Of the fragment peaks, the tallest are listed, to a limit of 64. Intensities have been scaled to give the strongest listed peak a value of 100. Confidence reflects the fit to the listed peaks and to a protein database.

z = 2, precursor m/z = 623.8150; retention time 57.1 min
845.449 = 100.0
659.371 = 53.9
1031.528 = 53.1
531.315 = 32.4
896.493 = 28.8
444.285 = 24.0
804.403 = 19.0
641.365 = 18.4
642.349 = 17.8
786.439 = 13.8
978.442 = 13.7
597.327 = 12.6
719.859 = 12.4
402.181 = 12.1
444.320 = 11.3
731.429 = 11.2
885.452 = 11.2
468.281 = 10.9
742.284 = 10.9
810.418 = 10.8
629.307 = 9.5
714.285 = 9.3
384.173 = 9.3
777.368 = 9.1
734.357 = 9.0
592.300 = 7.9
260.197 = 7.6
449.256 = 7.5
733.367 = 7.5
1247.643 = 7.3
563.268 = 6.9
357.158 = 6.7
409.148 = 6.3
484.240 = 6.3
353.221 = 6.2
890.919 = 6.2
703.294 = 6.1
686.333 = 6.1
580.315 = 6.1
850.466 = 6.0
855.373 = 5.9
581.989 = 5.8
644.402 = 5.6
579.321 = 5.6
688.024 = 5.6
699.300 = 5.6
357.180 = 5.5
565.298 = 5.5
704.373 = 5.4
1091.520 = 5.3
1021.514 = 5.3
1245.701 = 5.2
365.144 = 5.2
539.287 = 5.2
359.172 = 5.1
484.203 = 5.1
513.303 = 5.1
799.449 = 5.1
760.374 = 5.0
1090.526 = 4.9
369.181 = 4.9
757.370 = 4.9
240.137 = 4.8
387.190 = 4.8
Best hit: NTWWQSPSIK
How sure: 0.99
Elemental formula: C58H83N15O16; Calculated monoisotopic mass: 1245.6142 Da; Backbone bonds with an ion: 6 of 9; Taxon: Homo sapiens; Observed mass: 1245.615 Da
Peak assignments: y7 at 845.449 | y6 at 659.371 | y8 at 1031.528 | y5 at 531.315 | y4 at 444.285 | y6-H2O at 641.365 | y6-NH3 at 642.349 | b3 at 402.181 | b3-H2O at 384.173 | y2 at 260.197 | y5-H2O at 513.303
Probably mixed in: EKEPIVGSTDYGKDEDSAEALLK/4 at m/z 624.30, with b3 at 387.190 | y4 at 444.320 | b4 at 484.240 | b5 at 597.327 | y6 at 644.402 | y7 at 731.429 | y10 at 1090.526

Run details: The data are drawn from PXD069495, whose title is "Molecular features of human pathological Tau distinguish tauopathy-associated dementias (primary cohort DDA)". Source species: Homo sapiens. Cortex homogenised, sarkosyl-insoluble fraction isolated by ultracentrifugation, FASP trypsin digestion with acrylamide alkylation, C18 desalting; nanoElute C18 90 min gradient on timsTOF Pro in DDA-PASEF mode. Experimental condition: material: cerebral cortex; clinical group: Alzheimer disease; extract: sarkosyl-insoluble fraction. The peptides result from digestion with trypsin. Which instrument? timsTOF Pro.